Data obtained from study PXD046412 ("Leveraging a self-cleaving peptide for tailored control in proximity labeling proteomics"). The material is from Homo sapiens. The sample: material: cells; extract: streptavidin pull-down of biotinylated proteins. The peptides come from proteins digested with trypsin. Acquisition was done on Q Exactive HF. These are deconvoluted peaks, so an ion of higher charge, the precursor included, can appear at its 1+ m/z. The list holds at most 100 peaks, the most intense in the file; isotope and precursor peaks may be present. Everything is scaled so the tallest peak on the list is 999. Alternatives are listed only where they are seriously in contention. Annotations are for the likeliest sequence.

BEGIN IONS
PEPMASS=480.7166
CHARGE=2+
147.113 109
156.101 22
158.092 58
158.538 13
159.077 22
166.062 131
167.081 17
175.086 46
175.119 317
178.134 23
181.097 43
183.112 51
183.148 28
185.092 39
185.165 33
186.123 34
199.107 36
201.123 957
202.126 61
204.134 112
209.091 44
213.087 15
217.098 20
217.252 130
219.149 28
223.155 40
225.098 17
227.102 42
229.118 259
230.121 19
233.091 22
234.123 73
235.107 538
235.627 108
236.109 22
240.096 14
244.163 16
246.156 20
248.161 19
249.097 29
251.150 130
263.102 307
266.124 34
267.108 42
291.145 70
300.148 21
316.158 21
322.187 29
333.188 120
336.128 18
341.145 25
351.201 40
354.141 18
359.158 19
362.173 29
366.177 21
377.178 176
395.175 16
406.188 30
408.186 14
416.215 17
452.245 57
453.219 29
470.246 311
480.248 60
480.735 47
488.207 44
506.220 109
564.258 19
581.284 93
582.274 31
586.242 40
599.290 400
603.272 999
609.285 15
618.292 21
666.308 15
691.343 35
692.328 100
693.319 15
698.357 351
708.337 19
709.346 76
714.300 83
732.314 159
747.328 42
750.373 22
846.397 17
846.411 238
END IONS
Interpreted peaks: y_1 at 175.119; y_3 at 377.178; y_4 at 506.220; y_5 at 603.272; y_6 at 732.314; b_2 at 229.118; y_1-NH3 at 158.092; y_4-H2O at 488.207; y_5-NH3 at 586.242; y_6-H2O at 714.300; a_2 at 201.123; a_2 13C at 202.126; b_2 13C at 230.121
Putative peptide: DLEPESDR
How sure: 0.99
Other contenders: none found
PTMs: none
Molecular formula: C38H61N11O18
Theoretical neutral mass: 959.4196 Da
Matched intensity: 40%
From protein: Apoptotic chromatin condensation inducer in the nucleus (ACIN1, Q9UKV3)
Position in protein: 517-524
Residues the ladder does not order: D1-L2, S6-D7